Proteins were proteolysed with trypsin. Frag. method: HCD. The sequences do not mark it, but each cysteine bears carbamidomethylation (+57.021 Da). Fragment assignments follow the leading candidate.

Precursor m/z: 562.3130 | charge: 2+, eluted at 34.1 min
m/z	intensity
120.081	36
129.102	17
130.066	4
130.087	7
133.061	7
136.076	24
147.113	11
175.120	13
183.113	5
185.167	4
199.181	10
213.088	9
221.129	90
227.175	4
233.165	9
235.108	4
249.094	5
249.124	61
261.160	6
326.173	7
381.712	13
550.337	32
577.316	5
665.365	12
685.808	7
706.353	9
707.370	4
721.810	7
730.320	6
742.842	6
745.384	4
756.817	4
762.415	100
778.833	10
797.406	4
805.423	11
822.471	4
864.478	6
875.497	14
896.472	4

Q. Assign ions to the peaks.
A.
y1 +R 175.12
y4 +IVY 550.34
y5 +D 665.37
y6 +P 762.42
y6++ 381.71
y7 +I 875.50
b2 +TF 249.12
y6-NH3 745.38
a2 221.13
int PD 213.09
int FI-CO 233.17
int FI 261.16
int IPD 326.17
Imm-F 120.08
Imm-Y 136.08

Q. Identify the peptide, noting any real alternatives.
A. TFIPDIVYR
Chance of being right: 99%

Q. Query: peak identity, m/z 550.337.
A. The peak at m/z 550.337 is the ion y4, which here means the last 4 residues (IVYR), charge 1+.

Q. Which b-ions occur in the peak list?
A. b2.

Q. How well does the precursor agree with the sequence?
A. The theoretical m/z is 562.3109, which gives an error of +3.6 ppm.

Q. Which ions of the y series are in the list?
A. y1, y4, y5, y6 and y7.